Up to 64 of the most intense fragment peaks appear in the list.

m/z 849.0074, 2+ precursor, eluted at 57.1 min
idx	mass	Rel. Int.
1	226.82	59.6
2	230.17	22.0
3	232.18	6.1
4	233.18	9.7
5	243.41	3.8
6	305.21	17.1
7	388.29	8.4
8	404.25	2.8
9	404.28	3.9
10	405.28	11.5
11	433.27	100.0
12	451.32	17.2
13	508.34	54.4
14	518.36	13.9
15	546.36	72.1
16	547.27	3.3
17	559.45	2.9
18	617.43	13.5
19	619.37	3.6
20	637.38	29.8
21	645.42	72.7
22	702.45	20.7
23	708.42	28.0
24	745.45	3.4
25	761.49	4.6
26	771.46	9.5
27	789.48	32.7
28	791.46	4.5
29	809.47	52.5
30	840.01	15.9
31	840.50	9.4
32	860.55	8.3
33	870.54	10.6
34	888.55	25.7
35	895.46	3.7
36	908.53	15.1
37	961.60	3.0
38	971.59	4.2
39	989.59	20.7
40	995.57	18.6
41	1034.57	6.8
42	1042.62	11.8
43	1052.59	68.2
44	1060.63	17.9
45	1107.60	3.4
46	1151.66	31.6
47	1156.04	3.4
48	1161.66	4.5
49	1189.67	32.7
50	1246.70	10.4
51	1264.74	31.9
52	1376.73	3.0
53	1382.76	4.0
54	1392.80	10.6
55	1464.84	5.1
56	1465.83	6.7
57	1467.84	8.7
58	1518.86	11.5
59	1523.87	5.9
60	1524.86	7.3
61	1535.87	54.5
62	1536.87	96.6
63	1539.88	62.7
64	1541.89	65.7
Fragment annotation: 451.32 [y1] | 508.34 [y2] | 637.38 [y3] | 708.42 [y4] | 809.47 [y5] | 908.53 [y6] | 995.57 [y7] | 1052.59 [y8] | 1151.66 [y9] | 1264.74 [y10] | 433.27 [b1] | 546.36 [b2] | 645.42 [b3] | 702.45 [b4] | 789.48 [b5] | 888.55 [b6] | 989.59 [b7] | 1060.63 [b8] | 1189.67 [b9] | 1246.70 [b10] | 619.37 [y3-H2O] | 791.46 [y5-H2O] | 1034.57 [y8-H2O] | 771.46 [b5-H2O] | 870.54 [b6-H2O] | 971.59 [b7-H2O] | 1042.62 [b8-H2O] | 405.28 [a1] | 518.36 [a2] | 617.43 [a3] | 761.49 [a5] | 860.55 [a6] | 961.60 [a7] | 840.01 [parent-H2O 2+] | 840.50 [parent-NH3 2+] | 305.21 [cleaved tag]
Candidate: [TMTpro]-QLVGSVTAEGK[TMTpro]
P(correct): 99%
Backbone bonds with an ion: 10 of 10
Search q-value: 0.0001
From protein: YicC family protein (Bd1567, Q6MMQ8)
Location: 235-245
Species: Bdellovibrio bacteriovorus
Precursor neutral mass: 1696.000 Da
Residues the ladder does not order: none

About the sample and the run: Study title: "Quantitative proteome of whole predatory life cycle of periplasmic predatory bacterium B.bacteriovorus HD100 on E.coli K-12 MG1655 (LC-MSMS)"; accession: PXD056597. The material is from Bdellovibrio bacteriovorus HD100. Conditions of this sample: strain: HD100 and K-12 MG1655; material: cell pellet; genotype: wild type; medium: Ca/HEPES buffer. Enzyme used for proteolysis: trypsin. The instrument used was Orbitrap Fusion Lumos.